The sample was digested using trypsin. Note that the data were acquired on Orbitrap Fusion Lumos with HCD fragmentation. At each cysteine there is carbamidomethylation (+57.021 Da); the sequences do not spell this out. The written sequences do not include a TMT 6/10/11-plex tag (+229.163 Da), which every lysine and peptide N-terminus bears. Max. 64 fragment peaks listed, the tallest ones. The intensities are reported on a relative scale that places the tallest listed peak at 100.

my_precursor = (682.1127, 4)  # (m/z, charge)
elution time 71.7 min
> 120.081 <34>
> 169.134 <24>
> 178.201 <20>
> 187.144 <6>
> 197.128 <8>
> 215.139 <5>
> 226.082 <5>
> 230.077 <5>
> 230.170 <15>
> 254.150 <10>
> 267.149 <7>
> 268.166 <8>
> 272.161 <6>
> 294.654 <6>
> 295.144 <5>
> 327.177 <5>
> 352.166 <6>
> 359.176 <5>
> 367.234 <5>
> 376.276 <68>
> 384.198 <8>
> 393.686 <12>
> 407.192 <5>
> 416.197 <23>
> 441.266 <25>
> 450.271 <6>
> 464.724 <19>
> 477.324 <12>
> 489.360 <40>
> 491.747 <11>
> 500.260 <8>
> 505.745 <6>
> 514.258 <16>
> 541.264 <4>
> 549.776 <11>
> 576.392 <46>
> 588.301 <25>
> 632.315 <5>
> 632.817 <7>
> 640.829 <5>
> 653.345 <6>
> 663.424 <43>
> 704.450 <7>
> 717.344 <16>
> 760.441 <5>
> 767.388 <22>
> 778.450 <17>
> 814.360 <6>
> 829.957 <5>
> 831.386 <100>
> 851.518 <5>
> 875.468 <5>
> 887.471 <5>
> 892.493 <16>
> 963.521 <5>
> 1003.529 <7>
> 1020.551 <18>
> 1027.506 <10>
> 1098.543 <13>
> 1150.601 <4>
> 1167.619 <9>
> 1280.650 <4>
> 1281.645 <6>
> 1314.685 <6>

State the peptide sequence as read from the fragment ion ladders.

Precursor: m/z 682.1127; charge: 4+; neutral mass: 2724.422 Da.

y ladder from the C-terminus, baseline water + proton = 19.018:
y1 376.276: +357.258 = K(+229.16)
y2 489.360: +113.084 = L/I
y3 576.392: +87.032 = S
y4 663.424: +87.032 = S
y5 778.450: +115.026 = D
y6 892.493: +114.043 = N
y7 963.521: +71.028 = A
y8 1020.551: +57.030 = G
y9 1167.619: +147.068 = F
y10 1314.685: +147.066 = F
Delta (MH+ - last y): 1410.74 = an unresolved gap

b series from the N-terminal end, starting value H+ (1.007):
b? 441.266: +440.259 = a mass that would fit N + P, after taking off the terminal +229.16
b? 588.301: +147.035 = M(+15.99)
b? 717.344: +129.043 = E
b? 831.386: +114.042 = N
b? 1027.506: +196.120 = a mass that would fit P + V
b? 1098.543: +71.037 = A

The complement of y 1314.685 lies 313.21 from b 1098.543: an unresolved gap

Putting the steps together: [gap 440.259]M[+15.9949]EN[gap 196.120]A[gap 313.21]FFGANDSSLK. This is not a full sequence. Any L could be I.

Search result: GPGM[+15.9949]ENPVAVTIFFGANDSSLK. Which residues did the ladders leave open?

440.259: [+229.1629]-GPG, 440.259 by calculation
196.120: PV, 196.121 by calculation
313.21: VTI, 313.200 by calculation
Calculated mass 2724.420 Da; observed 2724.422 Da.

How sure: 0.99
Fragment annotation: 831.386 -> b6; 376.276 -> y1; 576.392 -> y3; 663.424 -> y4; 489.360 -> y2; 120.081 -> imm. F; 441.266 -> b3; 588.301 -> b4; 169.134 -> int PV-CO; 767.388 -> b6-CH4SO; 1020.551 -> y8; 778.450 -> y5; 717.344 -> b5; 892.493 -> y6; 230.170 -> intact tag; 1098.543 -> b9; 254.150 -> int AVT-H2O; 1027.506 -> b8; 1167.619 -> y9; 268.166 -> int PVA; 197.128 -> int PV; 267.149 -> int FF-CO; 1003.529 -> y8-NH3; 1314.685 -> y10; 653.345 -> b5-CH4SO; 1281.645 -> b11-NH3; 352.166 -> int FFG; 187.144 -> int TI-CO; 814.360 -> b6-NH3; 272.161 -> int AVT; 963.521 -> y7; 215.139 -> int TI; 367.234 -> int PVAV; 230.077 -> int ND; 295.144 -> int FF; 760.441 -> y5-H2O; 875.468 -> y6-NH3; 1280.650 -> b11-H2O; 1150.601 -> y9-NH3